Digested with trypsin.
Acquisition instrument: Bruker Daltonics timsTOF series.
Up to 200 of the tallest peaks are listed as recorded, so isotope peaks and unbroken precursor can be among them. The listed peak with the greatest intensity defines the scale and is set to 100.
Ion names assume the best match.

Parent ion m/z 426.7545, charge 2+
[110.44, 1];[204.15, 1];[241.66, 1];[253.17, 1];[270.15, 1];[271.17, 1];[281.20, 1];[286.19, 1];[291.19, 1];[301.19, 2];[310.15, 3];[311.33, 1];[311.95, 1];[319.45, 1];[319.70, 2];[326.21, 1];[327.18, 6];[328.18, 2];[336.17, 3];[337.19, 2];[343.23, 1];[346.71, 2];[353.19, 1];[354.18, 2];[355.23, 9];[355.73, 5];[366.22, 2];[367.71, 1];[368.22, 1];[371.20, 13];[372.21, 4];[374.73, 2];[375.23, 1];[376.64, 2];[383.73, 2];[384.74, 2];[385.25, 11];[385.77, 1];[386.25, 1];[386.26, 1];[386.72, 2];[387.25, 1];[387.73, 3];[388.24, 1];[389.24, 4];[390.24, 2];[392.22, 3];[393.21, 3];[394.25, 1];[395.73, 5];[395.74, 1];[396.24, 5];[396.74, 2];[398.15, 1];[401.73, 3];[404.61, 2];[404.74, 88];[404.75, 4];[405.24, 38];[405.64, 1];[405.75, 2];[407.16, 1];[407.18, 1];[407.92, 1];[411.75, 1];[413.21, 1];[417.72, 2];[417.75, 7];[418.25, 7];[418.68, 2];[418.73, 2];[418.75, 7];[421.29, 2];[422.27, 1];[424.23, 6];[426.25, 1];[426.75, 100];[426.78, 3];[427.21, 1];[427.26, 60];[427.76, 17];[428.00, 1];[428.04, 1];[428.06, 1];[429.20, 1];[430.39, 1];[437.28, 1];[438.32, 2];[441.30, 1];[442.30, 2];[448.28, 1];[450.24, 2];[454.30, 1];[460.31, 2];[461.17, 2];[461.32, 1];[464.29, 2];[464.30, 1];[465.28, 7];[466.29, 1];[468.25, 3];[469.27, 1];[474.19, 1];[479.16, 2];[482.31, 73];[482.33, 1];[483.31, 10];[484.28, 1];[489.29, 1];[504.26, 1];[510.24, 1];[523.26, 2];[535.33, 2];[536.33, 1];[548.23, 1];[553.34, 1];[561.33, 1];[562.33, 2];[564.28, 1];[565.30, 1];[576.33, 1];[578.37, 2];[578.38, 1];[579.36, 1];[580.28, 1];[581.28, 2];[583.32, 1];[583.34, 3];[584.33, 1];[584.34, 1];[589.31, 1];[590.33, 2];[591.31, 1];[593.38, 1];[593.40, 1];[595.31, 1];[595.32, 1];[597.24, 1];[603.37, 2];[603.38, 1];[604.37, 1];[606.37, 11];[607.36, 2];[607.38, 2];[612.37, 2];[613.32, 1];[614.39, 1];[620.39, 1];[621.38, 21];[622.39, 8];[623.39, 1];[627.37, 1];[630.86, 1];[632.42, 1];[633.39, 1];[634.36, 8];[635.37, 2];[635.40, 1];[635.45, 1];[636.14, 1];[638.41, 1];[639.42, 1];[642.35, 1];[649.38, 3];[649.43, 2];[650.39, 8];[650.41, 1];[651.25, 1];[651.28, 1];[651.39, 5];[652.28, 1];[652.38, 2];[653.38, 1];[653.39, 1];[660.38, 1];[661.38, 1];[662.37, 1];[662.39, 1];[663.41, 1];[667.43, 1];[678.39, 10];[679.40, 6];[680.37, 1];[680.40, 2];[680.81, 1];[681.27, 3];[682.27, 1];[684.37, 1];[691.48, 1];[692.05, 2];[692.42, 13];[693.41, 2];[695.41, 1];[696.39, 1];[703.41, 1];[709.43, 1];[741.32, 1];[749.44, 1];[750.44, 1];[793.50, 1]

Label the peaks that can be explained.
y4(2+) 241.66; y2-NH3 271.17; y5(2+) 319.70; y6-NH3(2+) 346.71; b3-H2O 353.19; y6(2+) 355.23; y6(2+) M+1 355.73; b3 371.20; b3 M+1 372.21; y3 385.25; y3 M+1 386.26; prec-H2O(2+) 417.75; prec-H2O(2+) M+1 418.25; prec(2+) 426.75; prec(2+) M+1 427.26; prec(2+) M+2 427.76; y4-NH3 465.28; b4 468.25; y4 482.31; y4 M+1 483.31; b5 565.30; y5-NH3 621.38; y5-NH3 M+1 622.39; y5-NH3 M+2 623.39; y5 638.41; a6 650.39; b6-H2O 660.38; b6 678.39; b6 M+1 679.40; b6 M+2 680.40; y6-NH3 692.42

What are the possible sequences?
* [+42.0106]-TARPPLR | fairly confident, 85%
* something unlisted | doubtful, 15%